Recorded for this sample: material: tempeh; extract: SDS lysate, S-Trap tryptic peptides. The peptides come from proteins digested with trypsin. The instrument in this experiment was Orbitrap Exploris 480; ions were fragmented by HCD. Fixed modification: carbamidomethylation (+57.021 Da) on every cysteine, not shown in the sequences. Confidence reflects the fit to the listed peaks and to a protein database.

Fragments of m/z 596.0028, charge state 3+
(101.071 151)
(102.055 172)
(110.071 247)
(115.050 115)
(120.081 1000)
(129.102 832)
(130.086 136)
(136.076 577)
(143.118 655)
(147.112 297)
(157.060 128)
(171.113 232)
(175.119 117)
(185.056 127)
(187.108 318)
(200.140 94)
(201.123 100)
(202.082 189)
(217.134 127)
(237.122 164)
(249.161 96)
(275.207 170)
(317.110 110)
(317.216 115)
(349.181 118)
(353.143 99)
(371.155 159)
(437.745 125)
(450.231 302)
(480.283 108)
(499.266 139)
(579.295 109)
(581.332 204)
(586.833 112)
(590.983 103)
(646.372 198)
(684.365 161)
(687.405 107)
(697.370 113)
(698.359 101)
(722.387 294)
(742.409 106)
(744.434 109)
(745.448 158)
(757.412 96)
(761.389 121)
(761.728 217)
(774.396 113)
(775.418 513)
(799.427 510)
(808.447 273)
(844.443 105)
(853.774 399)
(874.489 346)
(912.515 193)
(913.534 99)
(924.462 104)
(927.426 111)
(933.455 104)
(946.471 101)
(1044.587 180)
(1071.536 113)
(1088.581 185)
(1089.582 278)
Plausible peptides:
#1 GIDKTVQGLVEELEKK, probability 0.99
Mods: none
Precursor error: -1.0 ppm
Share of listed intensity explained: 40%
Bond coverage: 9 of 15
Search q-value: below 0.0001
Peak identities:
- y1-H2O, 129.102
- a2, 143.118
- y6, 775.418
- b8, 799.427
- y7, 874.489
- y1, 147.112
- y14++, 808.447
- b2, 171.113
- y5, 646.372
- b9, 912.515
- y9, 1044.587
- Imm-E, 102.055
- y2, 275.207
- Imm-Q, 101.071
- y1-NH3, 130.086
- y7++, 437.745
- y10++, 586.833
- b7, 742.409
- y6-H2O, 757.412
Probable co-eluting peptide: SNDVYLPRDEAFGHLKSSDFLTYGLK (5+), giving b2 202.082, b3 317.110, y3 317.216, y4 480.283, y5 581.332